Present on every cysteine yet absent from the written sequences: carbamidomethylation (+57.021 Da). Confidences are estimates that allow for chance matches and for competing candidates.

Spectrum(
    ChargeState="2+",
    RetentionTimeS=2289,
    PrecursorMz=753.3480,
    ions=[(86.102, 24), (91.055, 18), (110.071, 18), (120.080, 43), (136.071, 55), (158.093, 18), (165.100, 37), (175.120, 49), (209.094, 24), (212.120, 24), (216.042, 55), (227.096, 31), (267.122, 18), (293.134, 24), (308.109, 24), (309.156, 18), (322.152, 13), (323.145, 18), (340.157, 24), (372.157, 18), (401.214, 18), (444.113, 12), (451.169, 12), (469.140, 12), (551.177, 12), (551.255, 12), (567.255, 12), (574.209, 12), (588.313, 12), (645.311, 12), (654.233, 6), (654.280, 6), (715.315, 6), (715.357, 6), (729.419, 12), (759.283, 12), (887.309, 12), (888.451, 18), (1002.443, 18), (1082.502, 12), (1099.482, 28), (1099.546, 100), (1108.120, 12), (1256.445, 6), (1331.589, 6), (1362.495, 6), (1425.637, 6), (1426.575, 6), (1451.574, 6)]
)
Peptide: FCVPNQEVMPER
Confidence: near certain
Formula: C64H100N18O20S2
Error: +0.8 ppm
Precursor neutral mass: 1504.681 Da
Residues whose order the peaks leave open: F1-C2, Q6-M9, P10-E11
Ion assignments:
1099.546	y9
175.120	y1
120.080	Imm-F
308.109	b2
158.093	y1-NH3
372.157	internal NQE
401.214	y3
888.451	y7
1002.443	y8
1082.502	y9-NH3
1331.589	b11

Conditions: enzyme=trypsin.